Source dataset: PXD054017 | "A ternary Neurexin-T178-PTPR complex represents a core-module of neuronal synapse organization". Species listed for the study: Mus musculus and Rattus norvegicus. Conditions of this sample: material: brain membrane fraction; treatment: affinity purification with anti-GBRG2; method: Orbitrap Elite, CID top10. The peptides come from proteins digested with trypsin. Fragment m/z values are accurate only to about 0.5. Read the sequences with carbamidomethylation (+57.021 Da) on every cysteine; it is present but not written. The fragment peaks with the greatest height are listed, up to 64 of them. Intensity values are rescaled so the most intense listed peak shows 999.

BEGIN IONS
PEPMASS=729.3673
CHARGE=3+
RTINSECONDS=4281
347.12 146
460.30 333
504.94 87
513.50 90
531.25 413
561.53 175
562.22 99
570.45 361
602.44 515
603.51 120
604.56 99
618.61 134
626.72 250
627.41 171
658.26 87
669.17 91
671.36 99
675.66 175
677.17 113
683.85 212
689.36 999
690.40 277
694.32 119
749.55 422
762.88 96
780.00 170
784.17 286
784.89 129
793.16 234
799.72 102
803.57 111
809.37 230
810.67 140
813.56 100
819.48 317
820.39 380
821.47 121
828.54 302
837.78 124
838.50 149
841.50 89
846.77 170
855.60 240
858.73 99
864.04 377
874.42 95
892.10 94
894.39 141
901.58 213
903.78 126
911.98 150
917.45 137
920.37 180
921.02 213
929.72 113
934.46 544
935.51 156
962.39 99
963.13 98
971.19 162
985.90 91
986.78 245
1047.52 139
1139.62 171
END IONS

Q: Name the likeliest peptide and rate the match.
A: FRYNEVMQALNMSAALTAR
Confidence: high, 99%
Runners-up: n/a

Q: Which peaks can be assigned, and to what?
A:
- 347.12: y3
- 460.30: y4
- 531.25: y5
- 602.44: y6
- 689.36: y7
- 820.39: y8
- 934.46: y9
- 1047.52: y10
- 803.57: y15^2
- 809.37: b6
- 570.45: b9^2
- 626.72: b10^2
- 683.85: b11^2
- 749.55: b12^2
- 828.54: b14^2
- 864.04: b15^2
- 920.37: b16^2
- 971.19: b17^2
- 671.36: y7-H2O
- 917.45: y9-NH3
- 819.48: b14-H2O^2
- 603.51: y6 M+1
- 690.40: y7 M+1
- 821.47: y8 M+1
- 935.51: y9 M+1